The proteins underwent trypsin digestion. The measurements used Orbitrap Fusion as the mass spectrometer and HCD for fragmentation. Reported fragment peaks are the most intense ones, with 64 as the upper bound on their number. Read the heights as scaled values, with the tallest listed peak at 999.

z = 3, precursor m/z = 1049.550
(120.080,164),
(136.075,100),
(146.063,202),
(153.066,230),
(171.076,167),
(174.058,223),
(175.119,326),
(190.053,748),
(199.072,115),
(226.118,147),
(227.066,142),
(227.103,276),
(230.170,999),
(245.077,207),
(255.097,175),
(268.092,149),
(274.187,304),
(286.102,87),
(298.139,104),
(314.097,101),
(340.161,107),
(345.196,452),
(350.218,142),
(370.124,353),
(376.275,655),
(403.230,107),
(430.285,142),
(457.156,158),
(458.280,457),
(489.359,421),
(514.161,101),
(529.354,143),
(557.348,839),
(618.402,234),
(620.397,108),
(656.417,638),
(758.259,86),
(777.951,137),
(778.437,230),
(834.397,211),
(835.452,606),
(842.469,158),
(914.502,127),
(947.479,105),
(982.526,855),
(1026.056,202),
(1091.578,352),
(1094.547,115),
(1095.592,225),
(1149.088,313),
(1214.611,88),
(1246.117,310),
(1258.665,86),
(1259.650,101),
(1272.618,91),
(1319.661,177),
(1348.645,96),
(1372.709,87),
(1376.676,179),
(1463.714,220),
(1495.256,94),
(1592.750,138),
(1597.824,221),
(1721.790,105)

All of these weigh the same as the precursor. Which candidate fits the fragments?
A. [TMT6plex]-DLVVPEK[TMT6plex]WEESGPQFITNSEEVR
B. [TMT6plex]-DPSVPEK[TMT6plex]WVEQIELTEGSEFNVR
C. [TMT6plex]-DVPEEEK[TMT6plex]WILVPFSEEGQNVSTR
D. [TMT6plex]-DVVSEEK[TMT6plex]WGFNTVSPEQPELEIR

Chosen: A ([TMT6plex]-DLVVPEK[TMT6plex]WEESGPQFITNSEEVR). Matched b and y ions stand at 20 for A, 3 for B, 2 for C and 2 for D.

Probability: 0.99
Annotation:
  120.080 immonium F
  175.119 y1
  230.170 cleaved tag
  274.187 y2
  345.196 b1
  403.230 y3
  430.285 a2
  458.280 b2
  529.354 a3
  557.348 b3
  656.417 b4
  777.951 b9++
  834.397 y7
  842.469 b10++
  914.502 b12++
  947.479 y8
  1091.578 b15-H2O++
  1094.547 y9
  1246.117 y19++
  1319.661 y11
  1372.709 b20++
  1376.676 y12
  1463.714 y13
  1592.750 y14
  1721.790 y15